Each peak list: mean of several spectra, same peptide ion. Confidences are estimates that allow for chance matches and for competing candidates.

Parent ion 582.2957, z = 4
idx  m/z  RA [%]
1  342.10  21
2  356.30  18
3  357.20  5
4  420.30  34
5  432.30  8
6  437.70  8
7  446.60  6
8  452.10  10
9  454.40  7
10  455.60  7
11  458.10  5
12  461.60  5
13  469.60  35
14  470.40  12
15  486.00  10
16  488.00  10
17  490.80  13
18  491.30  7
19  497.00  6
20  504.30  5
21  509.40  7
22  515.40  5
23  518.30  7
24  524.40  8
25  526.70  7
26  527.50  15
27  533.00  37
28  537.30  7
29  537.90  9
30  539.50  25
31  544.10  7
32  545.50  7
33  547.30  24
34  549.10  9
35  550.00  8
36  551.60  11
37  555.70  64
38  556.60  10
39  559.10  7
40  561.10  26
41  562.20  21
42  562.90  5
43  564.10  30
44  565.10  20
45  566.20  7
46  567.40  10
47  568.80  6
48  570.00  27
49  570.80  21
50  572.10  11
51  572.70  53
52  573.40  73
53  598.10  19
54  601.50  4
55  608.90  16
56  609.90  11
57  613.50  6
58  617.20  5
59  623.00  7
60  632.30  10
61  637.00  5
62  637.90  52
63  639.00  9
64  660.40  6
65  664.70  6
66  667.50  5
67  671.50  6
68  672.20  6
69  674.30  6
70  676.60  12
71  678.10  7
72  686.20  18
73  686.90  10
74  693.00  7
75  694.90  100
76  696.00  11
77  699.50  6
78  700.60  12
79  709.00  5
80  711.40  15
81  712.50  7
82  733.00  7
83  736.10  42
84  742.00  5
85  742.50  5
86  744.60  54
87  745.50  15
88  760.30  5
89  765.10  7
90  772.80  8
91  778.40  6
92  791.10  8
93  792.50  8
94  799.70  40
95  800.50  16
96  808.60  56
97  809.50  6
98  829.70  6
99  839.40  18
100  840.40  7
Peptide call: AHLM(ox)EIQVNGGSVADKVEWAR
Chance of being right: 99%
PTMs: oxidation on M4 | Chemical formula: C100H160N30O32S | Intensity explained: 34% | Residues the ladder does not order: A1-E5, G11-K16, W19-R21
Peak assignments:
356.30 → b6++
420.30 → b7++
432.30 → y3
469.60 → b8++
555.70 → b10++
561.10 → y4
598.10 → b5
637.90 → y12++
660.40 → y5
694.90 → y13++
711.40 → b6
744.60 → y14++
808.60 → y15++
839.40 → b7
840.40 → b7 13C

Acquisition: The sample under study is from Schizosaccharomyces pombe. Tandem mass spectra were obtained by CID. Expect fragment mass errors of up to 0.5 m/z.